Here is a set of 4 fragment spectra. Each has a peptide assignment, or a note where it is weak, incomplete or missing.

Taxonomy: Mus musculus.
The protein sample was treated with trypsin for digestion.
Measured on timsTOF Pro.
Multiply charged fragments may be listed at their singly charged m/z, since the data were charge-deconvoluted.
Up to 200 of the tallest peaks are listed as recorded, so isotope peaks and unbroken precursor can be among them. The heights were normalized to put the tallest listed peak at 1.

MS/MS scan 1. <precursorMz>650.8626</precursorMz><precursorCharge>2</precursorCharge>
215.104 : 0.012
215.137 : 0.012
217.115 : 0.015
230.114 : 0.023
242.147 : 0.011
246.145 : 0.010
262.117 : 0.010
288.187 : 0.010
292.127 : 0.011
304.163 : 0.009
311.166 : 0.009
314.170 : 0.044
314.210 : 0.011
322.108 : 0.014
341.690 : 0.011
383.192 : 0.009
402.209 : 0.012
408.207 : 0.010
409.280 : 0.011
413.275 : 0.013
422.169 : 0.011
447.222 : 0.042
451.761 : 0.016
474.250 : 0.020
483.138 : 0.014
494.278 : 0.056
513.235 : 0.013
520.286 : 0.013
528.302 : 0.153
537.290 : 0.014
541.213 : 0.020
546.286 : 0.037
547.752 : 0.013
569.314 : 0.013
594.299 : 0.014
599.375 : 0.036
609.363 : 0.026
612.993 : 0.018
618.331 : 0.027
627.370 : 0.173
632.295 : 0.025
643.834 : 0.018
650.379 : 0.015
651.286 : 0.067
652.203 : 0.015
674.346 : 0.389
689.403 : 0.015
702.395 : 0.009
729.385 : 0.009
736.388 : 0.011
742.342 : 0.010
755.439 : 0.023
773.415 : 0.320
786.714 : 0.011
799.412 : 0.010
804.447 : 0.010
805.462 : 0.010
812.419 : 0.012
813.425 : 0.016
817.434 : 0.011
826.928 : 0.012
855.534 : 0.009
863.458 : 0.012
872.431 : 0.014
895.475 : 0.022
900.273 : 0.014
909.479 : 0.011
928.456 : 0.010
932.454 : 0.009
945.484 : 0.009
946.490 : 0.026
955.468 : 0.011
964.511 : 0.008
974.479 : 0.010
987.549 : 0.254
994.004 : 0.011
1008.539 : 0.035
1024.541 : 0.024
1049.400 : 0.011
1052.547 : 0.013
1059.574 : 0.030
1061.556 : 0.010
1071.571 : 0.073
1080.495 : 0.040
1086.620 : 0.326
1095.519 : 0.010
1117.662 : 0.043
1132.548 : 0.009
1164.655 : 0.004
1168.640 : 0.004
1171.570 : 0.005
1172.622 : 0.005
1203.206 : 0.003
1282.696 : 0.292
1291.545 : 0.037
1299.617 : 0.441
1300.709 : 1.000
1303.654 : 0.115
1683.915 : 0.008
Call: DVVK[hydroxyisobutyryl]VGAVNADK
Estimated confidence: 90%
Identified fragments: b2 (215.10) | b3 (314.17) | internal-VVK[hydroxyisobutyryl] (413.28) | y4 (447.22) | y9++ (494.28) | b10++ (520.29) | b4 (528.30) | y5 (546.29) | a5 (599.38) | b5-H2O (609.36) | b5 (627.37) | y7 (674.35) | b7 (755.44) | y8 (773.42) | y9 (987.55) | y10 (1086.62) | y11-NH3 (1168.64) | precursor (1300.71)

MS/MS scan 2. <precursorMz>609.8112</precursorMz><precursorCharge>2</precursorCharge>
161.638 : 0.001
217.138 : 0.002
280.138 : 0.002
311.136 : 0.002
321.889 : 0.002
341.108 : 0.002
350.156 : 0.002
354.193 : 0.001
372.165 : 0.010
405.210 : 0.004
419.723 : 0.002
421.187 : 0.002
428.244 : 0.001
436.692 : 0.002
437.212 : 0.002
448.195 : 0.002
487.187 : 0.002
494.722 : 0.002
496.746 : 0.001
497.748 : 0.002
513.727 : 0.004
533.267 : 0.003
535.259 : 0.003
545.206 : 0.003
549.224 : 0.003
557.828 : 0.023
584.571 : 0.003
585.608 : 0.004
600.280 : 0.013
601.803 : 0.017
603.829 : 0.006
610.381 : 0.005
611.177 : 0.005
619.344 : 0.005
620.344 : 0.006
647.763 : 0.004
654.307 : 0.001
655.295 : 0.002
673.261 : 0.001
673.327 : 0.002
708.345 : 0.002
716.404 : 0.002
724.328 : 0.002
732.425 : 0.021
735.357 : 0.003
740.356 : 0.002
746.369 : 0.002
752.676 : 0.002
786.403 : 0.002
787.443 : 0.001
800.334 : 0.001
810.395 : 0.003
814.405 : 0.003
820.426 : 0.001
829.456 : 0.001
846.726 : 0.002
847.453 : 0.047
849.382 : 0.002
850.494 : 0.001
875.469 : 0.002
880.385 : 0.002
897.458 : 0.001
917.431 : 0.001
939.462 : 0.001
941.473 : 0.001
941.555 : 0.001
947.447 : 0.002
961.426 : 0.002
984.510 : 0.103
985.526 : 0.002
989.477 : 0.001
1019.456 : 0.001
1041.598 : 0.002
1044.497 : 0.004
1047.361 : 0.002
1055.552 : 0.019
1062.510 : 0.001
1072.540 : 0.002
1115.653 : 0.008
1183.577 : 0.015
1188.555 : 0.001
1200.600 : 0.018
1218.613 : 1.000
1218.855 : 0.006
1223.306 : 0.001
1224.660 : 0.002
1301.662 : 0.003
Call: YAHDLK[hydroxyisobutyryl]TER
Estimated confidence: 85%
Identified fragments: b3 (372.17) | y3 (405.21) | b4 (487.19) | b5 (600.28) | y4 (619.34) | y5 (732.43) | b6 (814.41) | y6 (847.45) | b7-H2O (897.46) | y7 (984.51) | b8 (1044.50) | y8 (1055.55) | precursor (1218.61)

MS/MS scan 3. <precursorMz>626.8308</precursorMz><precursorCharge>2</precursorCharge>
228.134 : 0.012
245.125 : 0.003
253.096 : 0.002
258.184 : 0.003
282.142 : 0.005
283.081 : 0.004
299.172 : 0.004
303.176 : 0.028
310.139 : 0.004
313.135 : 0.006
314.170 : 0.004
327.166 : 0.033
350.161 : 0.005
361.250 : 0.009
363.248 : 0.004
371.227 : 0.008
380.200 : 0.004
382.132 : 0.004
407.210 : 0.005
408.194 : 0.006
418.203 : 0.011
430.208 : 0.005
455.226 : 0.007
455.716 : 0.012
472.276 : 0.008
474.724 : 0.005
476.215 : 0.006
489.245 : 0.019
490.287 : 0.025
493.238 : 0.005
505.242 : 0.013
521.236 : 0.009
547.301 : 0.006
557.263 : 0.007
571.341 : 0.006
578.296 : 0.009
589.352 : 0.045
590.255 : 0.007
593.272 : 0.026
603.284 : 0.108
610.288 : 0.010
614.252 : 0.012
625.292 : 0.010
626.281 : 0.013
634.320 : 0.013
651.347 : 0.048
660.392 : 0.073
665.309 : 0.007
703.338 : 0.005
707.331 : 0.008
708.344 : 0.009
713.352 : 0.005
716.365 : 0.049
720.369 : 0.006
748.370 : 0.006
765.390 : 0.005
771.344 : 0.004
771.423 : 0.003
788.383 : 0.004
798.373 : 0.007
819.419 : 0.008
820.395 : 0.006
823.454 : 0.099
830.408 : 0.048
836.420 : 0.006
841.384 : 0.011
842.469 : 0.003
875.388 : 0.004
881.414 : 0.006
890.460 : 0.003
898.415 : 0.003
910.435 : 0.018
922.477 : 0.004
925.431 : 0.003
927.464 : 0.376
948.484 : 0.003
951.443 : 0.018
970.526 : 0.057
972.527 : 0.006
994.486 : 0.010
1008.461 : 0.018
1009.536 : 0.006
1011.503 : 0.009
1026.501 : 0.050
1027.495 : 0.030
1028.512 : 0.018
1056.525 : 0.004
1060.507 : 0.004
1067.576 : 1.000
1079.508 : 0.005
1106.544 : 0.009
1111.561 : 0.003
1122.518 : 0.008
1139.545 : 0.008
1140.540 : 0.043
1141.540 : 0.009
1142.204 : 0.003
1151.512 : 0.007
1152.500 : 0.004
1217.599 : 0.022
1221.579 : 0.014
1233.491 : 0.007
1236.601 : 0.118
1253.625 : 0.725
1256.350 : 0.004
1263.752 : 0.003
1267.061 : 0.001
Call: GQPFYAVEK[hydroxyisobutyryl]K
Estimated confidence: 75%
Competing matches: GQPFYAVEKK[hydroxyisobutyryl] (confidence 15%)
Identified fragments, assuming the first: internal-PFY (408.19) | b4 (430.21) | y3-H2O (472.28) | y3 (490.29) | y4-H2O (571.34) | internal-PFYAV (578.30) | y4 (589.35) | b5 (593.27) | y5 (660.39) | y6 (823.45) | b8-NH3 (875.39) | y7 (970.53) | y8 (1067.58) | b9 (1106.54)

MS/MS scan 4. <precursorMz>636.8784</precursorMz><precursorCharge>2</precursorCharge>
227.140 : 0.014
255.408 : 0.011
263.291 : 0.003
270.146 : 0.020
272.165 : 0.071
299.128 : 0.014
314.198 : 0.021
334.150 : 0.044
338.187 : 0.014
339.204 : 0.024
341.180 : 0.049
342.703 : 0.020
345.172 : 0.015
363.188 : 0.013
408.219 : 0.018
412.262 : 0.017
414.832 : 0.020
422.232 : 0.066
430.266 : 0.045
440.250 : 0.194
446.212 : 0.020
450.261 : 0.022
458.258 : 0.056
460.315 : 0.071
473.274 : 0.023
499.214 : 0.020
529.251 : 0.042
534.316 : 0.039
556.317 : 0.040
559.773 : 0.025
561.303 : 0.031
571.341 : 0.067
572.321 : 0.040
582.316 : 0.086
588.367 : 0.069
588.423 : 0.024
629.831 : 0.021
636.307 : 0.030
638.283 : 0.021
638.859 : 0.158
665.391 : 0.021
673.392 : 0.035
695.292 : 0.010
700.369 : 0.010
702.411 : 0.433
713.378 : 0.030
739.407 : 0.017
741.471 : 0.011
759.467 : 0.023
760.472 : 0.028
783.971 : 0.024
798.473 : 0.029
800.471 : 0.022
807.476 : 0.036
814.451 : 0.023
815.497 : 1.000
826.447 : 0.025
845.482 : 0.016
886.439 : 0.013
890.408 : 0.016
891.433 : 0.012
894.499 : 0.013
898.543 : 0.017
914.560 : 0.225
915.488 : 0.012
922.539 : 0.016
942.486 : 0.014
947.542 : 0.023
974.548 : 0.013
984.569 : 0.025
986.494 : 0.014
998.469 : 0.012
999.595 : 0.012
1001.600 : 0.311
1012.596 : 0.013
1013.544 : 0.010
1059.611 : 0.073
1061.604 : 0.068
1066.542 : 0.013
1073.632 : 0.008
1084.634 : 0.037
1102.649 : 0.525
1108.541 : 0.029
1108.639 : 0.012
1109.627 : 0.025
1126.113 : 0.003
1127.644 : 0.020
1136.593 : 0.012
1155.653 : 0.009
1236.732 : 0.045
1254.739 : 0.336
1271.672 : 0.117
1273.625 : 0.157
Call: GLTSVINQK[Lactyl]LK
Estimated confidence: 85%
Competing matches: GLTSVINQKLK[Lactyl] (confidence 5%)
Identified fragments, assuming the first: b3 (272.17) | b4-H2O (341.18) | a5 (430.27) | b5-H2O (440.25) | b5 (458.26) | y3 (460.32) | b6 (571.34) | y4 (588.37) | y5 (702.41) | y6-NH3 (798.47) | y6 (815.50) | y7 (914.56) | y8-NH3 (984.57) | y8 (1001.60) | b9 (1013.54) | y9-H2O (1084.63) | y9 (1102.65) | b10-H2O (1108.64) | b10-NH3 (1109.63)